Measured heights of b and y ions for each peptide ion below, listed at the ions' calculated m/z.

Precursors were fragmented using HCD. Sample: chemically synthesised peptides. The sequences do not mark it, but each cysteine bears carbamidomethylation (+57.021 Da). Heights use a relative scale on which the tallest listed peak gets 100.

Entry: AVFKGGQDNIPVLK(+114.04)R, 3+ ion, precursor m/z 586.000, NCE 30
- 171.113[9] b2
- 175.119[4] y1
- 363.735[32] y5++
- 417.257[2] y2
- 459.227[3] b9++
- 515.769[3] b10++
- 530.341[12] y3
- 629.409[8] y4
- 688.378[2] b7
- 726.462[100] y5
- 793.444[1] y13++
- 803.405[7] b8
- 917.448[27] b9
- 1030.532[6] b10

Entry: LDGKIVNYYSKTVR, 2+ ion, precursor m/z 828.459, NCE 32
- 175.119[15] y1
- 229.118[7] b2
- 274.187[4] y2
- 286.140[4] b3
- 375.235[9] y3
- 414.235[23] b4
- 503.330[4] y4
- 515.769[1] y8++
- 527.319[40] b5
- 565.304[4] y9++
- 590.362[14] y5
- 621.846[6] y10++
- 626.387[16] b6
- 685.893[6] y11++
- 714.404[39] y12++
- 740.430[3] b7
- 753.425[24] y6
- 771.917[13] y13++
- 903.493[3] b8
- 916.489[28] y7
- 1030.532[74] y8
- 1066.557[1] b9
- 1129.600[100] y9
- 1242.684[57] y10
- 1427.801[3] y12
- 1481.800[2] b13
- 1542.828[2] y13

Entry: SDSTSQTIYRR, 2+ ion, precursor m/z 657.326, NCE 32
- 175.119[15] y1
- 203.066[9] b2
- 290.098[4] b3
- 391.146[2] b4
- 418.741[2] y6++
- 462.257[3] y7++
- 478.178[1] b5
- 494.283[2] y3
- 512.780[4] y8++
- 556.296[100] y9++
- 607.367[2] y4
- 613.810[3] y10++
- 707.284[1] b7
- 708.415[2] y5
- 836.474[1] y6
- 923.506[3] y7
- 1139.533[5] b10

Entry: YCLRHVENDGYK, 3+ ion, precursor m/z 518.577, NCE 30
- 147.113[34] y1
- 297.147[2] b4++
- 310.176[9] y2
- 324.101[15] b2
- 365.676[22] b5++
- 367.198[39] y3
- 412.693[4] y7++
- 415.211[12] b6++
- 479.732[16] b7++
- 481.222[5] y8++
- 482.225[6] y4
- 536.753[10] b8++
- 559.273[13] y9++
- 593.286[13] b4
- 594.267[42] b9++
- 596.267[19] y5
- 615.815[84] y10++
- 622.777[59] b10++
- 695.830[100] y11++
- 704.309[9] b11++
- 725.310[31] y6
- 730.345[33] b5
- 824.378[11] y7
- 829.414[7] b6
- 958.456[3] b7
- 961.437[3] y8
- 1244.548[8] b10

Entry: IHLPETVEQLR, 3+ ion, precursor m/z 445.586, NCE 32
- 175.119[26] y1
- 251.150[32] b2
- 288.203[10] y2
- 295.668[2] b5++
- 322.690[2] y5++
- 346.192[2] b6++
- 364.234[62] b3
- 416.262[30] y3
- 486.261[2] y8++
- 545.304[100] y4
- 590.330[12] b5
- 644.373[21] y5
- 691.377[15] b6
- 745.420[7] y6
- 790.446[3] b7

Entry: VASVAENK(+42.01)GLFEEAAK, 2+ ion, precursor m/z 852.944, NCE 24
- 147.113[10] y1
- 171.113[13] b2
- 218.150[13] y2
- 258.145[26] b3
- 289.187[16] y3
- 357.213[14] b4
- 418.230[18] y4
- 428.250[14] b5
- 547.272[20] y5
- 557.293[9] b6
- 574.801[4] y10++
- 639.322[5] y11++
- 671.336[8] b7
- 674.841[25] y12++
- 694.341[38] y6
- 724.375[24] y13++
- 767.891[34] y14++
- 803.410[8] y15++
- 807.425[13] y7
- 841.441[21] b8
- 864.446[100] y8
- 898.463[4] b9
- 1011.547[8] b10
- 1034.552[30] y9
- 1148.595[52] y10
- 1158.615[4] b11
- 1277.637[68] y11
- 1287.658[4] b12
- 1348.674[85] y12
- 1416.701[3] b13
- 1447.743[7] y13
- 1487.738[3] b14
- 1534.775[8] y14
- 1558.775[3] b15

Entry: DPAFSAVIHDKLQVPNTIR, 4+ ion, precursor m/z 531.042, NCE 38
- 175.119[18] y1
- 213.087[21] b2
- 284.124[15] b3
- 288.203[3] y2
- 300.677[12] y5++
- 389.251[7] y3
- 503.294[19] y4
- 600.346[100] y5
- 660.873[11] y11++
- 699.415[12] y6
- 717.415[4] y12++
- 766.949[2] y13++
- 827.473[12] y7
- 845.984[4] y15++
- 940.557[8] y8
- 1068.652[8] y9
- 1183.679[8] y10
- 1320.738[3] y11

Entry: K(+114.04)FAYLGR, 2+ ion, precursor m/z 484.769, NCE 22
- 175.119[2] y1
- 232.140[19] y2
- 345.224[16] y3
- 390.214[33] b2
- 461.251[26] b3
- 508.288[36] y4
- 579.325[100] y5
- 624.314[10] b4
- 726.393[25] y6
- 737.398[11] b5
- 794.420[2] b6

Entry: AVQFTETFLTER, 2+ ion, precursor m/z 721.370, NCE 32
- 171.113[34] b2
- 175.119[15] y1
- 299.171[50] b3
- 304.162[8] y2
- 405.209[25] y3
- 446.240[5] b4
- 498.753[1] y8++
- 518.293[21] y4
- 547.287[2] b5
- 665.362[31] y5
- 676.330[1] b6
- 766.409[51] y6
- 895.452[50] y7
- 996.500[95] y8
- 1143.568[100] y9
- 1271.627[25] y10

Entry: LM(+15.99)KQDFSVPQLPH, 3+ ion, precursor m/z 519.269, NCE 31
- 156.077[58] y1
- 253.130[93] y2
- 261.127[6] b2
- 296.166[100] y5++
- 316.657[2] b5++
- 345.700[2] y6++
- 366.214[20] y3
- 389.222[2] b3
- 390.191[2] b6++
- 433.707[7] b7++
- 483.242[2] b8++
- 494.272[7] y4
- 517.280[3] b4
- 591.325[83] y5
- 632.307[8] b5
- 690.393[3] y6
- 777.425[3] y7
- 779.376[3] b6
- 866.408[11] b7
- 965.476[2] b8

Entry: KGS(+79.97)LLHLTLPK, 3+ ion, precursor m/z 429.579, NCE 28
- 147.113[26] y1
- 186.124[5] b2
- 244.166[100] y2
- 286.194[2] y5++
- 353.122[2] b3
- 354.724[34] y6++
- 357.250[12] y3
- 358.678[35] b6++
- 411.266[7] y7++
- 415.220[16] b7++
- 458.297[34] y4
- 465.744[38] b8++
- 467.808[5] y8++
- 522.286[12] b9++
- 551.307[6] y9++
- 570.812[2] b10++
- 571.381[47] y5
- 579.290[9] b5
- 579.818[6] y10++
- 708.440[15] y6
- 716.349[14] b6
- 821.524[3] y7
- 829.433[1] b7
- 930.481[3] b8
- 1043.565[2] b9

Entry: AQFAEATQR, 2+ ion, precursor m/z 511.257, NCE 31
- 175.119[8] y1
- 200.103[50] b2
- 303.178[2] y2
- 347.171[9] b3
- 404.225[6] y3
- 418.208[1] b4
- 475.262[19] y4
- 604.305[23] y5
- 675.342[40] y6
- 822.410[100] y7